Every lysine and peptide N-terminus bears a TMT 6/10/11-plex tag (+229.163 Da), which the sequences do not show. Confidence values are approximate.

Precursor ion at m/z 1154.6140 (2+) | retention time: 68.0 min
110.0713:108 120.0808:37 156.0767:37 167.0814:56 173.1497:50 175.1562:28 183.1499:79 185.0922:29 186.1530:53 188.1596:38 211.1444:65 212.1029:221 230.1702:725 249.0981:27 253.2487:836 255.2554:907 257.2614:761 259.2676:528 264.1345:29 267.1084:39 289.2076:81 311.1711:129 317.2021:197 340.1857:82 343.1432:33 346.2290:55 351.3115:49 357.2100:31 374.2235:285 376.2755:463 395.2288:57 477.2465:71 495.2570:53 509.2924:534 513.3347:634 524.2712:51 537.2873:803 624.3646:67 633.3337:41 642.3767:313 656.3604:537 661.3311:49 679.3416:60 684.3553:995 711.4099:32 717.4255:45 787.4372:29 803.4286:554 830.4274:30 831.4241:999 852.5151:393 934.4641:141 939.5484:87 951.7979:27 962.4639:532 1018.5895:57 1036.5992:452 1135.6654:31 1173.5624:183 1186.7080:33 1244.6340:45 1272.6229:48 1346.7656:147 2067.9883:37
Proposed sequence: SGYFFMPNVPSPIEHK (0.99)
Mods: only the fixed ones | Intensity explained: 74% | Cleavages seen: 13 of 15 | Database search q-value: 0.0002 | Source protein: Oil body-associated protein 1A (KIW84_052913, A0A9D4WRN6) | Organism: Pisum sativum
Annotated peaks: imm(H) 110.0713, imm(F) 120.0808, internal PS-H2O 167.0814, internal PI-CO 183.1499, internal PS 185.0922, internal PI 211.1444, internal PN 212.1029, cleaved tag 230.1702, internal EH-H2O 249.0981, internal EH 267.1084, a1 289.2076, internal PNV 311.1711, b1 317.2021, internal PIE 340.1857, internal MPN 343.1432, a2 346.2290, b2 374.2235, y1 376.2755, internal PSPI 395.2288, internal PIEH 477.2465, internal PNVPS 495.2570, a3 509.2924, y2 513.3347, internal PSPIE 524.2712, b3 537.2873, y3-H2O 624.3646, y3 642.3767, a4 656.3604, internal PSPIEH 661.3311, b4 684.3553, a5 803.4286, b5 831.4241, y5 852.5151, a6 934.4641, y6 939.5484, b6 962.4639, y7-H2O 1018.5895, y7 1036.5992, y8 1135.6654, b8 1173.5624, a9 1244.6340, b9 1272.6229, y10 1346.7656

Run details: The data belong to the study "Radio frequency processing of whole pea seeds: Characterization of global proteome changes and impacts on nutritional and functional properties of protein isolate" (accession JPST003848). Organism(s): Lathyrus oleraceus subsp. oleraceus. The sample: material: seed protein isolate. Proteolysis: trypsin. The instrument used was Q Exactive.